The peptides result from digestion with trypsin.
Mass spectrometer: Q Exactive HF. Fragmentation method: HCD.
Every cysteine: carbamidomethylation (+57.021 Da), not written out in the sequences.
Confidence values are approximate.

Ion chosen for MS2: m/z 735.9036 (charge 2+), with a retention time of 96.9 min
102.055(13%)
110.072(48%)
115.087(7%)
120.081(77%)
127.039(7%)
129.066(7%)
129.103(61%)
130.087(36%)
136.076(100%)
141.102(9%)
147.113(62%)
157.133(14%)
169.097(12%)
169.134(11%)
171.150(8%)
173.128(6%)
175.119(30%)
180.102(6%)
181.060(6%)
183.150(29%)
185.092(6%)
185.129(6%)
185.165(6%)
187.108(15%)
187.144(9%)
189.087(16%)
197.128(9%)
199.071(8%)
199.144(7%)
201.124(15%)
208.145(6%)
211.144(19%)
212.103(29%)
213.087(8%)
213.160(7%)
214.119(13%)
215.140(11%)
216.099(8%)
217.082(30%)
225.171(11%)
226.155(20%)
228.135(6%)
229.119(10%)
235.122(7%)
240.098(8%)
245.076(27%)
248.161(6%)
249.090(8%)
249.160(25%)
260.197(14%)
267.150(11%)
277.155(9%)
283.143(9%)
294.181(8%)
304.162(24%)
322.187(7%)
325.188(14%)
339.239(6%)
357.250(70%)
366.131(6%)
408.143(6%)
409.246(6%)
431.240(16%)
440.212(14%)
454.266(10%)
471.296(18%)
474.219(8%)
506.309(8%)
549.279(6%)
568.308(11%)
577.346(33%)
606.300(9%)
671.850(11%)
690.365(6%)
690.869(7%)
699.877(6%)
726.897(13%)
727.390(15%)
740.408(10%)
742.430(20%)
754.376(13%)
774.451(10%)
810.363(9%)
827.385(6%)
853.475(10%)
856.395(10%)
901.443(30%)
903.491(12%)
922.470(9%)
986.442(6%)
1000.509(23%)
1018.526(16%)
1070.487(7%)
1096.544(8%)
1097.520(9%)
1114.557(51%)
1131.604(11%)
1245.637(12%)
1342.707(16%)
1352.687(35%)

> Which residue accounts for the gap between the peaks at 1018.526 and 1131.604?
The separation is 113.078, consistent with leucine or isoleucine (L/I) at residue mass 113.084.

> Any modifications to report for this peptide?
No modifications to list.

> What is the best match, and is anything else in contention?
#1 KPNLDEGFVNPLK, 0.99

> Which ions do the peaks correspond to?
mz,ion
102.055,imm(E)
120.081,imm(F)
129.103,y1-H2O
130.087,y1-NH3
147.113,y1
208.145,b2-H2O
226.155,b2
260.197,y2
322.187,b3-H2O
325.188,int PNL
339.239,y3-H2O
357.250,y3
440.212,int PNLD
454.266,y4-NH3
471.296,y4
568.308,b5
606.300,b11++
671.850,y12++
726.897,precursor-H2O++
727.390,precursor-NH3++
754.376,b7
774.451,y7
901.443,b8
903.491,y8
1000.509,b9
1018.526,y9
1096.544,b10-H2O
1097.520,b10-NH3
1114.557,b10
1131.604,y10
1245.637,y11
1342.707,y12